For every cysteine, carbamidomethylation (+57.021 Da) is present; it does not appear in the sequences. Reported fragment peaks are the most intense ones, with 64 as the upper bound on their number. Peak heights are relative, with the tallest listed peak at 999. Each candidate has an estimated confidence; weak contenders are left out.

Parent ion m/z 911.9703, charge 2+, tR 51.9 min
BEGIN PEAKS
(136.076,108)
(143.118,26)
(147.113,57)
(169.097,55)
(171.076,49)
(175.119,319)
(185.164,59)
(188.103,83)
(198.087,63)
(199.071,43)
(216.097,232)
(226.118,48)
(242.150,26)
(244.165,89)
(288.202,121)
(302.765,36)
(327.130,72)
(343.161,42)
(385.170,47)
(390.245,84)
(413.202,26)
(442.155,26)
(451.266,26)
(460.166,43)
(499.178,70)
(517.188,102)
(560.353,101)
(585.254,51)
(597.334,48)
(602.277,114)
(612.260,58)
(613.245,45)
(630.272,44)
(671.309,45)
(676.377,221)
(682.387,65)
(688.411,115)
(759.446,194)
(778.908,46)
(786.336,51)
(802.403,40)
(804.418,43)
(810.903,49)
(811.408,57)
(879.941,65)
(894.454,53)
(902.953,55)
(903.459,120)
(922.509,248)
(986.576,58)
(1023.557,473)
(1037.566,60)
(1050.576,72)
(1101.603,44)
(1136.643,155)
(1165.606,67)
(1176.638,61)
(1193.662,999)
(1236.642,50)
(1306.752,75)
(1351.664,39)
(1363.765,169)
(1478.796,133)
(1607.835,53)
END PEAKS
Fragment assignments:
| m/z | ion |
|---|---|
| 1193.662 | y11 |
| 1023.557 | y9 |
| 175.119 | y1 |
| 922.509 | y8 |
| 216.097 | b2 |
| 759.446 | y7 |
| 1363.765 | y13 |
| 1136.643 | y10 |
| 1478.796 | y14 |
| 903.459 | p-NH3^2+ |
| 688.411 | y6 |
| 602.277 | a6 |
| 136.076 | immonium Y |
| 517.188 | b5 |
| 560.353 | y5 |
| 390.245 | y3 |
| 188.103 | a2 |
| 1306.752 | y12 |
| 327.130 | b3-H2O |
| 499.178 | b5-H2O |
| 682.387 | y13^2+ |
| 198.087 | b2-H2O |
| 1176.638 | y11-NH3 |
| 612.260 | b6-H2O |
| 902.953 | p-H2O^2+ |
| 1607.835 | y15 |
| 597.334 | y11^2+ |
| 613.245 | b6-NH3 |
| 630.272 | b6 |
| 199.071 | b2-NH3 |
| 804.418 | y15^2+ |
| 460.166 | b4 |
| 343.161 | int(DGIG) |
| 442.155 | b4-H2O |
Candidates:
1. NTEDGIGLTYAQGLSKR | 99%
Mods: none | Precursor mass error: +2.2 ppm | Explained intensity: 73% | Bonds covered: 13 of 16 | Measured neutral mass: 1821.926 Da | Residues the ladder does not order: N1-T2, G13-L14, S15-K16

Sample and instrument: Peptides were generated by digestion with trypsin. Instrument: Q Exactive.